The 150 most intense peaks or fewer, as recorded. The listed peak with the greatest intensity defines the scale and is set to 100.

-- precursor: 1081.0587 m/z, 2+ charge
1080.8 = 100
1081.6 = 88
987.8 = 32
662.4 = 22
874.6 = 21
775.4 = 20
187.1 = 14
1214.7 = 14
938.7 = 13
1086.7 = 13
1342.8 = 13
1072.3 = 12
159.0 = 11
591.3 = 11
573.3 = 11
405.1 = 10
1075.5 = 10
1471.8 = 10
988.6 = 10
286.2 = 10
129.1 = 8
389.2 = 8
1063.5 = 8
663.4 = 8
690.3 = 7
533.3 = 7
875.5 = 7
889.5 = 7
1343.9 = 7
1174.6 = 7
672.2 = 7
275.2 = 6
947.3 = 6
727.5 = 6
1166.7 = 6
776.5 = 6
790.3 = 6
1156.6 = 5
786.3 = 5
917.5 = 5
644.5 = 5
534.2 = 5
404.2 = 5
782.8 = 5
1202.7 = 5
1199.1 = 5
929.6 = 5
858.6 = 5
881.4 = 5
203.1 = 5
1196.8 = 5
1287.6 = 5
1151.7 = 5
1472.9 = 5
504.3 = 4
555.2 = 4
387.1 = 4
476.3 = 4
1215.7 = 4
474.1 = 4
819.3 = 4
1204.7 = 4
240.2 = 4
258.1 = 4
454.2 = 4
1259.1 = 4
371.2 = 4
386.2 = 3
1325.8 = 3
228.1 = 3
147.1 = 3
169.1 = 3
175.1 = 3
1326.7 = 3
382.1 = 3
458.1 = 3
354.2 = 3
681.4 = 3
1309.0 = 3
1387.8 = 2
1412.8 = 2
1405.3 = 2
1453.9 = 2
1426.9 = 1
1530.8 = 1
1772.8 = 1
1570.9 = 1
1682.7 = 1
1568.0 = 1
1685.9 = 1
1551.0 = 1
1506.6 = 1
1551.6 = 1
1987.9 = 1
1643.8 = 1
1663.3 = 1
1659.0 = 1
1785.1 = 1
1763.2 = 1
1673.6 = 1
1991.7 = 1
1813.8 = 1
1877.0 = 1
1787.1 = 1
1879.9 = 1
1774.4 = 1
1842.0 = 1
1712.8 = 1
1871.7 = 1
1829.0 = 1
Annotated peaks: 129.1 = y1-H2O, 147.1 = y1, 159.0 = a2, 169.1 = b2-H2O, 187.1 = b2, 275.2 = y2, 286.2 = b3, 371.2 = b4-H2O, 386.2 = y3-H2O, 389.2 = b4, 404.2 = y3, 476.3 = b5, 533.3 = y4, 573.3 = b6-H2O, 591.3 = b6, 662.4 = y5, 663.4 = y5 13C, 690.3 = b7, 727.5 = y12-H2O++, 775.4 = y6, 776.5 = y6 13C, 819.3 = b8, 874.6 = y7, 875.5 = y7 13C, 938.7 = y16++, 947.3 = b9, 987.8 = y8 or y17++, 1072.3 = precursor-H2O++, 1075.5 = b10, 1086.7 = y9, 1156.6 = b11-H2O, 1174.6 = b11, 1196.8 = y10-H2O, 1214.7 = y10, 1215.7 = y10 13C, 1287.6 = b12, 1325.8 = y11-NH3, 1326.7 = y11-NH3 13C, 1342.8 = y11, 1343.9 = y11 13C, 1453.9 = y12-H2O, 1471.8 = y12, 1472.9 = y12 13C, 1570.9 = y13, 1772.8 = y15
Proposed peptides:
  SVVCSDVEQQVIVIEEEKK, probability 0.99
Monoisotopic mass: 2160.0984 Da
Mass error: +2.1 ppm
Backbone bonds with an ion: 17 of 18
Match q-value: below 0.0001
Protein: Probable ATP-dependent RNA helicase DDX46 (Ddx46, Q569Z5)
Protein positions: 587-605
Precursor neutral mass: 2160.103 Da
Residues whose order the peaks leave open: S1-V2

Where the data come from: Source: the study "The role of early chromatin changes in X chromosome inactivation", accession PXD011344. Species: Mus musculus. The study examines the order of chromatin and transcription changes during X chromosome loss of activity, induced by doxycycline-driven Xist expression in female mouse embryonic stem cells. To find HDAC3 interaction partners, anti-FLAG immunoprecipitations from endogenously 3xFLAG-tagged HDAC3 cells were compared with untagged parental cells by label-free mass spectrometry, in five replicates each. Sample conditions: strain: TX1072 female embryonic stem cell line or derived clone; material: embryonic stem cell nuclear extract; extract: anti-FLAG immunoprecipitation, on-bead digest. Proteolysis was carried out with trypsin. Fragmentation was carried out by HCD, with Orbitrap Fusion as the instrument. Fragments were measured at unit resolution, so match them within 0.5 m/z.